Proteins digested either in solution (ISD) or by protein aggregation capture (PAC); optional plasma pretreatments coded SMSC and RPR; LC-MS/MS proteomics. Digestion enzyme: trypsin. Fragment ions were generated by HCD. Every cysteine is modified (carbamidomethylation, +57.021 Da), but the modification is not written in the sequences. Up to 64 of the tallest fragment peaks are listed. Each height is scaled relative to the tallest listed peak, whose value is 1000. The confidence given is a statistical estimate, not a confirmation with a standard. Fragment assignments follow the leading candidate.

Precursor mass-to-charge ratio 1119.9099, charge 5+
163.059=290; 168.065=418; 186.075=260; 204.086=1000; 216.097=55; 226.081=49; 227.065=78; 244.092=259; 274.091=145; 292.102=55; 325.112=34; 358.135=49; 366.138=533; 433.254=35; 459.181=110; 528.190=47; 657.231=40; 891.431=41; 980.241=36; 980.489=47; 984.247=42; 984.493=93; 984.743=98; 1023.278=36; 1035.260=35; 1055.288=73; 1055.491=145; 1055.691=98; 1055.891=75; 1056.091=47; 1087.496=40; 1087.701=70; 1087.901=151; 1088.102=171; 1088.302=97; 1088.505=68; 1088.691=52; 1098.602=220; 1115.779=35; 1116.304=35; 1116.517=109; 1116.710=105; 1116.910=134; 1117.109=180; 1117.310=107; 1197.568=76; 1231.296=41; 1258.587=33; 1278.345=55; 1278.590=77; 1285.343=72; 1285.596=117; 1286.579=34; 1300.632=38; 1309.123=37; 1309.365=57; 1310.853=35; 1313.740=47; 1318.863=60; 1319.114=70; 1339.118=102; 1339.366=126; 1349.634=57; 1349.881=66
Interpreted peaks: none made
First choice: none found